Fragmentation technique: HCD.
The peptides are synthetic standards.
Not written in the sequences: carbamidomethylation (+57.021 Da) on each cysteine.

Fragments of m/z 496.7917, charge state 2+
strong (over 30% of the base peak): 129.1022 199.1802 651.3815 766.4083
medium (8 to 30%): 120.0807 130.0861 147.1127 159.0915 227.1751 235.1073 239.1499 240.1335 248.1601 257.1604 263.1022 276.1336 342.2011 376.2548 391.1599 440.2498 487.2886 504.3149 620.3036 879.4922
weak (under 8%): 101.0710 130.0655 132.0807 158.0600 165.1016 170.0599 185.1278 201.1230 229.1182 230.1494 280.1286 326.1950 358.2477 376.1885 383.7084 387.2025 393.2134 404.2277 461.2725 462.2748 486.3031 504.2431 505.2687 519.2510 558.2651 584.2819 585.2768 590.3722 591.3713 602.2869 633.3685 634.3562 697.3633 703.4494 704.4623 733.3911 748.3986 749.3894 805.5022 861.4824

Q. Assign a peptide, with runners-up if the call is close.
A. LLDFQKTK (secure, 99%)

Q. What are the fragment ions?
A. 101.0710 = immonium Q, 120.0807 = immonium F, 129.1022 = y1-H2O, 130.0861 = y1-NH3, 147.1127 = y1, 199.1802 = a2, 201.1230 = internal LD-CO, 227.1751 = b2, 229.1182 = internal LD, 230.1494 = y2-H2O, 235.1073 = internal DF-CO, 248.1601 = y2, 257.1604 = internal QK, 263.1022 = internal DF, 276.1336 = internal FQ, 326.1950 = y5++, 342.2011 = b3, 358.2477 = y3-H2O, 376.1885 = internal LDF, 376.2548 = y3, 383.7084 = y6++, 391.1599 = internal DFQ, 404.2277 = internal FQK, 440.2498 = y7++, 486.3031 = y4-H2O, 487.2886 = y4-NH3, 504.2431 = internal LDFQ, 504.3149 = y4, 633.3685 = y5-H2O, 634.3562 = y5-NH3, 651.3815 = y5, 748.3986 = y6-H2O, 766.4083 = y6, 861.4824 = y7-H2O, 879.4922 = y7

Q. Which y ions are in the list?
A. y1, y2, y3, y4, y5, y6 and y7.

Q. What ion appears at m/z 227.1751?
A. Peak m/z 227.1751 -> b2: the first 2 residues (LL), charge 1+.